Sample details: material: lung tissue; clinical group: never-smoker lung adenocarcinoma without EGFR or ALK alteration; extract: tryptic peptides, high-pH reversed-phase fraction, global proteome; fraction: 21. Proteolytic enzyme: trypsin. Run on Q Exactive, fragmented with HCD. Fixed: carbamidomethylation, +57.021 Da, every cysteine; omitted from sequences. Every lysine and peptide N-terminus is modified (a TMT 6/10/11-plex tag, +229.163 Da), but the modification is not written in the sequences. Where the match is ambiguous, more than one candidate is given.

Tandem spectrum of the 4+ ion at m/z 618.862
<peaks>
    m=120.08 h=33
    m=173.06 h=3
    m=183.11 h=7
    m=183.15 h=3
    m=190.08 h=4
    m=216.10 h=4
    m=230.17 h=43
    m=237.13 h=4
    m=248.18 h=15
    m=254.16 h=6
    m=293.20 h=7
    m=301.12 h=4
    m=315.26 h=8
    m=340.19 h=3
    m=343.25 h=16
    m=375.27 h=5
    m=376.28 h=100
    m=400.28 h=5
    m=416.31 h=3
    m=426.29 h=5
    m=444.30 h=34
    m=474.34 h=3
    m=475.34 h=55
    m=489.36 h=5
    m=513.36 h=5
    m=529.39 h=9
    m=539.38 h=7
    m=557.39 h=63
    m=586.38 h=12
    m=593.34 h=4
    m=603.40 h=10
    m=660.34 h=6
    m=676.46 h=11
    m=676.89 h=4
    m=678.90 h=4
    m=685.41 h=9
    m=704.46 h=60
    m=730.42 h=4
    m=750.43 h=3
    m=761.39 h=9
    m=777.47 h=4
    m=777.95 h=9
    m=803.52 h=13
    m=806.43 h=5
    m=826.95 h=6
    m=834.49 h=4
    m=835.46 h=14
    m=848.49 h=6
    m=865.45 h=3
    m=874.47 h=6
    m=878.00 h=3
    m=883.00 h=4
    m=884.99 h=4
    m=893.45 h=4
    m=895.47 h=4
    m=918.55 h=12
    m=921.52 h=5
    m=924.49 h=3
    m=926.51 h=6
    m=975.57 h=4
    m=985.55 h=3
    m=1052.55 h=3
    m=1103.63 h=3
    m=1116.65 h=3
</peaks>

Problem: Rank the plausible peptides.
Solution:
  LTLFVN(deam)GQPRPLESSQVK (99%)

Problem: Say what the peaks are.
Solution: 120.08 immonium F; 173.06 int. N(deam)G; 216.10 int. SQ; 230.17 whole tag; 254.16 int. PR; 301.12 int. N(deam)GQ; 315.26 a1; 340.19 int. PLE; 343.25 b1; 376.28 y1; 416.31 a2; 426.29 b2-H2O; 444.30 b2; 475.34 y2; 529.39 a3; 539.38 b3-H2O; 557.39 b3; 586.38 y3-NH3; 593.34 int. PRPLE; 603.40 y3; 676.46 a4; 676.89 y10-NH3 2+; 678.90 b10 2+; 685.41 y10 2+; 704.46 b4; 777.47 y5; 777.95 y12 2+; 803.52 b5; 826.95 y13-NH3 2+; 835.46 y13 2+; 848.49 b13 2+; 883.00 b14-H2O 2+; 884.99 y14 2+; 918.55 b6; 926.51 b15-H2O 2+; 975.57 b7; 1103.63 b8; 1116.65 y8

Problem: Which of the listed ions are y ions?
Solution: y1, y2, y3, y5, y8, y10, y12, y13 and y14.

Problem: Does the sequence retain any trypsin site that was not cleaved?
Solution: No missed sites.

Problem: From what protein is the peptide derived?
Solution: Protein TFG (TFG, Q92734), residues 86 to 103.

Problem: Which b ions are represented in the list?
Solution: b1, b2, b3, b4, b5, b6, b7, b8, b10 and b13.